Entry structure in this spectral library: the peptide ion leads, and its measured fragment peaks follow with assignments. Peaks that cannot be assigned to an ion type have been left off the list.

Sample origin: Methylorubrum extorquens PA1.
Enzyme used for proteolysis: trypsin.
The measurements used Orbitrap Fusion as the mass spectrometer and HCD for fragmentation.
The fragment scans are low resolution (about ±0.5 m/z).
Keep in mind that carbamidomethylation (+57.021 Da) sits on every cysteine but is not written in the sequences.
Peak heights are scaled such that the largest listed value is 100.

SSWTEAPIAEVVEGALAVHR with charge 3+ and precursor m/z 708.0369
MZ 159.03 INT 100 (immonium W)
MZ 175.23 INT 30 (y1 or b2)
MZ 312.12 INT 37 (y2)
MZ 411.18 INT 35 (y3)
MZ 462.26 INT 25 (b4)
MZ 482.27 INT 64 (y4)
MZ 483.33 INT 25 (y4 M+1)
MZ 590.53 INT 26 (y11^2)
MZ 595.35 INT 26 (y5)
MZ 644.27 INT 50 (b6-18 or y18-18^3)
MZ 702.25 INT 28 (parent-18^3)
MZ 723.56 INT 53 (y7)
MZ 766.63 INT 40 (y15^2)
MZ 852.58 INT 86 (y8)
MZ 881.66 INT 37 (y17^2)
MZ 951.54 INT 20 (y9)
MZ 974.69 INT 18 (y18^2 or b19^2)
MZ 1050.75 INT 29 (y10)
MZ 1250.81 INT 19 (y12)
Est. probability: 0.99

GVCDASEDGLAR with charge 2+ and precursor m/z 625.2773
MZ 129.25 INT 70 (a2)
MZ 157.09 INT 23 (b2)
MZ 175.27 INT 14 (y1)
MZ 246.07 INT 11 (y2)
MZ 289.21 INT 7 (a3)
MZ 317.15 INT 23 (b3)
MZ 359.15 INT 6 (y3)
MZ 414.21 INT 5 (b4-18)
MZ 416.27 INT 48 (y4)
MZ 417.07 INT 6 (y4 M+1)
MZ 485.20 INT 8 (b5-18)
MZ 503.24 INT 9 (b5)
MZ 513.39 INT 6 (y5-18)
MZ 531.25 INT 34 (y5)
MZ 547.23 INT 40 (y10^2)
MZ 572.25 INT 9 (b6-18)
MZ 616.33 INT 14 (parent-18^2)
MZ 660.37 INT 42 (y6)
MZ 661.28 INT 11 (y6 M+1)
MZ 747.40 INT 100 (y7)
MZ 748.48 INT 27 (y7 M+1)
MZ 818.40 INT 42 (y8)
MZ 819.43 INT 15 (y8 M+1)
MZ 933.46 INT 53 (y9)
MZ 934.58 INT 13 (y9 M+1)
MZ 1093.55 INT 21 (y10)
Est. probability: 0.99

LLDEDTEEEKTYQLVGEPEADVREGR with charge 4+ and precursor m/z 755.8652
MZ 199.22 INT 19 (a2)
MZ 232.17 INT 3 (y2)
MZ 308.70 INT 10 (y5^2)
MZ 342.18 INT 3 (b3)
MZ 514.94 INT 18 (y9^2)
MZ 608.06 INT 22 (y11^2)
MZ 657.70 INT 16 (y12^2)
MZ 714.07 INT 21 (y13^2)
MZ 778.12 INT 9 (y14^2)
MZ 812.75 INT 22 (y21^3)
MZ 851.18 INT 14 (y22^3 or y15-17^2)
MZ 859.43 INT 3 (y15^2)
MZ 932.63 INT 100 (b16^2)
MZ 970.23 INT 12 (y25^3)
Est. probability: 0.99